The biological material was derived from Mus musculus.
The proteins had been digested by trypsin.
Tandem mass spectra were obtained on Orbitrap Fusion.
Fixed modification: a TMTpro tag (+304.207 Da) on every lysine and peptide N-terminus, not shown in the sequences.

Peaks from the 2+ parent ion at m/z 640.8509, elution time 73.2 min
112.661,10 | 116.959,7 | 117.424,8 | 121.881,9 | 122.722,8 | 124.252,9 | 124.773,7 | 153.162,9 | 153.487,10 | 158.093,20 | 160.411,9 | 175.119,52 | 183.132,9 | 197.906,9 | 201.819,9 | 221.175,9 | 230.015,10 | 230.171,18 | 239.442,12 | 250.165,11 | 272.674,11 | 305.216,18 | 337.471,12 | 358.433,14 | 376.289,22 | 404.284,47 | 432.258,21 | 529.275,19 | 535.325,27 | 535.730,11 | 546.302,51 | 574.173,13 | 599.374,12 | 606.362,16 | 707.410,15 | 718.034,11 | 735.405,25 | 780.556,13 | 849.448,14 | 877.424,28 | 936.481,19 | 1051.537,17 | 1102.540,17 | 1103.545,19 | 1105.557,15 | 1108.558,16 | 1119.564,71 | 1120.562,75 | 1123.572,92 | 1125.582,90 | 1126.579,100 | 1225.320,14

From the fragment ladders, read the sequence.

Precursor: m/z 640.8509; charge: 2+; neutral mass: 1279.687 Da.

y series (read from the C-terminus; start 19.018, water plus a proton):
y1 175.119: +156.101 = R
y? 432.258: +257.139 = a gap, perhaps R + T
y? 546.302: +114.044 = N
y? 877.424: +331.122 = a stretch of undetermined residues
What is left from the last y ion to MH+: 403.27 = V with the terminal +304.21

Starting from a proton (1.007), the b series reads from the N-terminus:
b1 404.284: +403.277 = V with the terminal +304.21
b2 535.325: +131.041 = M
b3 606.362: +71.037 = A
b4 735.405: +129.043 = E
b5 849.448: +114.043 = N
b6 936.481: +87.033 = S
Step from the last b ion to MH+ less water: 326.20 = a stretch of undetermined residues

Given the precursor mass, the b ion at 936.481 and the y ion at 175.119 break bonds that are 170.10 apart: a gap, perhaps A + V, or G + L/I

That gives VMAENS[gap 170.10]R; these steps do not settle the rest.

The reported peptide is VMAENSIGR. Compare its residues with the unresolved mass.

Gap 170.10 -> IG (170.106)
Its calculated mass is 1279.688 Da, and the precursor gives 1279.687.

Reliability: almost certain, 99%
Explained peaks: [(175.12, "y1+"), (546.30, "y5+"), (404.28, "b1+"), (877.42, "y8+"), (535.33, "b2+"), (735.41, "b4+"), (376.29, "a1+"), (432.26, "y4+"), (158.09, "y1-NH3+"), (936.48, "b6+"), (529.28, "y5-NH3+"), (305.22, "intact tag"), (606.36, "b3+"), (707.41, "a4+"), (849.45, "b5+")]